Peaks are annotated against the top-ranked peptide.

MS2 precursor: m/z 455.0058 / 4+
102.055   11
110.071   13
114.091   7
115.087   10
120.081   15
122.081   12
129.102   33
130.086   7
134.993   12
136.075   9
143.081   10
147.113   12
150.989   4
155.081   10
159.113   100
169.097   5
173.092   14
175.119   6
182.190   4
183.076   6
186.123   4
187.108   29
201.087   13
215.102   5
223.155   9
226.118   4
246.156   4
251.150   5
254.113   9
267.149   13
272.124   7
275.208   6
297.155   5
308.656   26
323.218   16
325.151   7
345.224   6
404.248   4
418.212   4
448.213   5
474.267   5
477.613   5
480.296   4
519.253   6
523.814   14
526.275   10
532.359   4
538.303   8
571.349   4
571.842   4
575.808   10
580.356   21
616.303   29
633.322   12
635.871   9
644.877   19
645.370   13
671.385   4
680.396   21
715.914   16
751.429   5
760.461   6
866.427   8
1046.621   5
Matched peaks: a2 at 159.113; y1-H2O at 129.102; b2 at 187.108; y10^2 at 580.356; y12^2 at 680.396; y11^2 at 644.877; y13^2 at 715.914; y5^2 at 323.218; internal EA-CO at 173.092; y9^2 at 523.814; internal EA at 201.087; y1 at 147.113; Imm-E at 102.055; internal AA-CO at 115.087; internal AA at 143.081; y11-H2O^2 at 635.871; internal EAA-H2O at 254.113; y1-NH3 at 130.086; internal EAA at 272.124; y2 at 275.208; internal EA-H2O at 183.076; y6 at 760.461; b2-H2O at 169.097; y14^2 at 751.429; y13^3 at 477.613; y9 at 1046.621; y3 at 404.248; y8^2 at 480.296; y12-H2O^2 at 671.385; y10-NH3^2 at 571.842; y10-H2O^2 at 571.349
Rank 1: SVEAAAELSAKDLKEKK
How sure: 0.99
Modified residues: none; Elemental formula: C78H137N21O28; Theoretical neutral mass: 1815.9942 Da; Precursor error: -0.1 ppm; Precursor neutral mass: 1815.994 Da

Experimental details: Sample from Homo sapiens. Recorded for this sample: run type: fraction series; material: ureter tissue; clinical group: healthy; extract: whole tissue protein extract, OFFGel isoelectric focusing prefractionation, tryptic digest; method: Q Exactive, 120 min reversed-phase gradient, DDA; fraction: OFFGel fraction 2. Digested with trypsin. Spectra were acquired by HCD fragmentation.